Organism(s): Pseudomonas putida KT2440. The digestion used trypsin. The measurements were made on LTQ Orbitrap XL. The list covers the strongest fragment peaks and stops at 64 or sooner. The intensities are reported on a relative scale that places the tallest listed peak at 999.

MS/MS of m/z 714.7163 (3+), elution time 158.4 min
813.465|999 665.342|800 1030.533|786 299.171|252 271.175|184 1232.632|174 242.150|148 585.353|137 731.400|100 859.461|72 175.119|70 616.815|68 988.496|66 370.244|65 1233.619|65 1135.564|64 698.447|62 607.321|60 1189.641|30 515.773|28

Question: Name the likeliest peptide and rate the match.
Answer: RAIMLIDPPFEQADELKR
Conf.: firm

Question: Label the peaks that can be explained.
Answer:
| m/z | ion |
|---|---|
| 175.119 | y1 |
| 585.353 | b5 |
| 616.815 | y10++ |
| 665.342 | y11++ |
| 698.447 | b6 |
| 731.400 | y6 |
| 813.465 | b7 |
| 859.461 | y7 |
| 988.496 | y8 |
| 1135.564 | y9 |
| 1232.632 | y10 |